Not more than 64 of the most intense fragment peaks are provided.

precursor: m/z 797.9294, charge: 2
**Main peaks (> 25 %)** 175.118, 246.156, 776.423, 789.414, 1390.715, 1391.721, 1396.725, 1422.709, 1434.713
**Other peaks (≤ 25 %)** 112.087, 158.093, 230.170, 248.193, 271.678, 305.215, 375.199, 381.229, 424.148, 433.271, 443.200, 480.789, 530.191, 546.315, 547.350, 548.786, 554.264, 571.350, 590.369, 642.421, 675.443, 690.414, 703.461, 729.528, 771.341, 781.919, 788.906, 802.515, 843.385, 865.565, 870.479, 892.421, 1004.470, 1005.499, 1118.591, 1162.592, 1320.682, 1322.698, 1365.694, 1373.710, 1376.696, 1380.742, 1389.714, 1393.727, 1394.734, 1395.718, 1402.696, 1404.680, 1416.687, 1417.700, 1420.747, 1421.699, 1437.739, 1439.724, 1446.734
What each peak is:
175.12	y1+
246.16	y2+
375.20	y3+
892.42	y8+
1005.50	y9+
1162.59	y10+
433.27	b1+
590.37	b2+
802.52	b4+
480.79	b6++
546.32	b7++
1420.75	b10+
158.09	y1-NH3+
675.44	a3+
789.41	prec-NH3++
112.09	immonium R-NH3
305.22	cleaved tag
Peptide candidates:
* [+304.2071]-QR[+0.9840]LVASMEEAR, 90%
Chemical formula: C60[13C]7H116N18[15N]2O22S
Theoretical neutral mass: 1593.8469 Da
Share of listed intensity explained: 36%
Bond coverage: 9 of 10
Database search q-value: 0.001
Source protein: Plectin (PLEC, Q15149)
Protein positions: 2683-2693
Species: Homo sapiens
Measured neutral mass: 1593.844 Da
Residues whose order the peaks leave open: A5-S6

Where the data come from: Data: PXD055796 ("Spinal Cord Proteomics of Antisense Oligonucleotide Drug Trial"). Origin (species): Homo sapiens. Sample conditions: run type: fraction series; material: spinal cord tissue; extract: high-pH reversed-phase peptide fraction; fraction: 58. Proteins were proteolysed with trypsin. Instrument: Orbitrap Astral, HCD.